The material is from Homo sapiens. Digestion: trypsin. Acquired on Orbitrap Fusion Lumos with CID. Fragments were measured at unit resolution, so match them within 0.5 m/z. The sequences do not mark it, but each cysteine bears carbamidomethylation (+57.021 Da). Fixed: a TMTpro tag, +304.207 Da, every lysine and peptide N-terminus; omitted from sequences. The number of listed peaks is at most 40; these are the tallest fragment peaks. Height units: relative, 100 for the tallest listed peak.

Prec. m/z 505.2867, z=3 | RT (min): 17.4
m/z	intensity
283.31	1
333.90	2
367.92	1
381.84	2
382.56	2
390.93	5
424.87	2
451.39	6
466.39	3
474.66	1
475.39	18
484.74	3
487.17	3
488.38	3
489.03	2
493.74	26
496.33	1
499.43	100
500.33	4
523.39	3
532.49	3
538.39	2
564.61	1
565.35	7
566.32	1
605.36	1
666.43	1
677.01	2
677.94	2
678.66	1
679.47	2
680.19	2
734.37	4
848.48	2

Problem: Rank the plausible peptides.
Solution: TQAENTNK (prob. 99%)

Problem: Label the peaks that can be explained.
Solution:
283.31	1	?
333.90	2	y3^2
367.92	1	?
381.84	2	?
382.56	2	?
390.93	5	y4^2
424.87	2	b5^2
451.39	6	y1
466.39	3	b6-18^2
474.66	1	?
475.39	18	b6^2
484.74	3	?
487.17	3	?
488.38	3	?
489.03	2	?
493.74	26	?
496.33	1	?
499.43	100	precursor-18^3
500.33	4	?
523.39	3	b7-18^2
532.49	3	b7^2
538.39	2	?
564.61	1	?
565.35	7	y2
566.32	1	y2 13C
605.36	1	?
666.43	1	?
677.01	2	?
677.94	2	?
678.66	1	?
679.47	2	?
680.19	2	?
734.37	4	b4
848.48	2	?

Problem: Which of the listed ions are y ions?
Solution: y1, y2, y3 and y4.

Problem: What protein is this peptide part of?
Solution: B-cell receptor-associated protein 29 (BCAP29, Q9UHQ4), residues 139 to 146.